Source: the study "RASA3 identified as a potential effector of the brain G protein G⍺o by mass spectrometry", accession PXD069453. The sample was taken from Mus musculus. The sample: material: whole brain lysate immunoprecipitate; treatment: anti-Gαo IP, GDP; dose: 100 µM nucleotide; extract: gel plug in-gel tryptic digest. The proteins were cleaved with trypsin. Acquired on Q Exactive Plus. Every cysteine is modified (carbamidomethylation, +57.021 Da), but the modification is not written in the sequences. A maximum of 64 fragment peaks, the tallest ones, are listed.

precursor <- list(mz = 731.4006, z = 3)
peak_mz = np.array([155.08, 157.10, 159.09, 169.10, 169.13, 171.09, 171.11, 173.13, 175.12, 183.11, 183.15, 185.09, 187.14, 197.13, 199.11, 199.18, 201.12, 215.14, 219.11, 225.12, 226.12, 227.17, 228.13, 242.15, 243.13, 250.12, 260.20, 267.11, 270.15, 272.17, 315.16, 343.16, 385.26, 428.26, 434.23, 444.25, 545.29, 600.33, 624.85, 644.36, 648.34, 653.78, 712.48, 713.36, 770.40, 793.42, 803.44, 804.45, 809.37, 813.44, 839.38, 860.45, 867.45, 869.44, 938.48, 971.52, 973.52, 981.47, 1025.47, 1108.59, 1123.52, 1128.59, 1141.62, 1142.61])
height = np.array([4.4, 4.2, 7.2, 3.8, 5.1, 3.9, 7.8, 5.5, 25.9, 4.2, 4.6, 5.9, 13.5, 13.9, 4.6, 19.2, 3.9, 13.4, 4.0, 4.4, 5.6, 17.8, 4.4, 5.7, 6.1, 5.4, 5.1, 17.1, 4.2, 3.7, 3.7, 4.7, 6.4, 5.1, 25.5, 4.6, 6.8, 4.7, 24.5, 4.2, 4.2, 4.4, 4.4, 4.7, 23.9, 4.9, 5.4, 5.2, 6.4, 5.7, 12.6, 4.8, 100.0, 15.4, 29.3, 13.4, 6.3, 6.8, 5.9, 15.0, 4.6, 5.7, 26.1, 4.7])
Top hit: KLDGSVVASNLGIAPPQCIPR
ID confidence: 99%
Mods: only the fixed ones; Elemental formula: C95H162N28O29S; Precursor error: +0.8 ppm; Explained intensity: 48%; Backbone bonds with an ion: 11 of 20; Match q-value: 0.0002; Source protein: SAM and SH3 domain-containing protein 1 (Sash1, P59808); Measured neutral mass: 2191.180 Da; Order taken from the database: K1-V6, V7-N10, P16-Q17
Peak labels: {"169.10": "internal-AP", "171.11": "internal-VA", "175.12": "y1+", "199.11": "b4-NH3++", "226.12": "internal-PQ", "228.13": "internal-NL", "242.15": "internal-GIA", "272.17": "y2+", "385.26": "y3+", "434.23": "y7++", "545.29": "y4+", "600.33": "b6+", "770.40": "y6+", "867.45": "y7+", "938.48": "y8+", "971.52": "b10+", "1108.59": "y10+", "1141.62": "b12+"}